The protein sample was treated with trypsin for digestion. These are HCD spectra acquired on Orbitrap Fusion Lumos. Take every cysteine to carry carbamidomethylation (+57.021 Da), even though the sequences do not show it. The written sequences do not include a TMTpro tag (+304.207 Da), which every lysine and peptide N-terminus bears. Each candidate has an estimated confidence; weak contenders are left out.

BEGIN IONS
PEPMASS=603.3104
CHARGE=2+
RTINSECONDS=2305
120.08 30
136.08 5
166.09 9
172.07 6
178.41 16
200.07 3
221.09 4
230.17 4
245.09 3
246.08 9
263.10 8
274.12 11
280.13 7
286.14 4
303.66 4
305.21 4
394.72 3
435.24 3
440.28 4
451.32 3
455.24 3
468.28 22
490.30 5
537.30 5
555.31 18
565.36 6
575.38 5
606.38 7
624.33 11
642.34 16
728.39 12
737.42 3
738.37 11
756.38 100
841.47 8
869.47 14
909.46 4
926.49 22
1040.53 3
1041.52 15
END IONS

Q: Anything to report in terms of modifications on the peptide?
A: No modifications to list.

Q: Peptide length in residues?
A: Its length is 8 residues.

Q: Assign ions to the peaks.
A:
| m/z | ion |
|---|---|
| 166.09 | y1+ +F |
| 280.13 | y2+ +N |
| 468.28 | b1+ +Y |
| 555.31 | b2+ +S |
| 642.34 | b3+ +S |
| 756.38 | b4+ +N |
| 869.47 | b5+ +L |
| 926.49 | b6+ +G |
| 1040.53 | b7+ +N |
| 263.10 | y2-NH3+ |
| 537.30 | b2-H2O+ |
| 624.33 | b3-H2O+ |
| 738.37 | b4-H2O+ |
| 909.46 | b6-NH3+ |
| 440.28 | a1+ |
| 728.39 | a4+ |
| 841.47 | a5+ |
| 172.07 | int(GN) |
| 120.08 | immonium F |
| 136.08 | immonium Y |
| 305.21 | intact tag |

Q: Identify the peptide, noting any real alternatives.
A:
- YSSNLGNF | 99%

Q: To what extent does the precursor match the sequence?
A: The deviation from the calculated m/z of 603.3097 is +1.1 ppm.

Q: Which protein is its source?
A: Apoptosis inhibitor 5 (API5, Q9BZZ5), residues 488 to 495.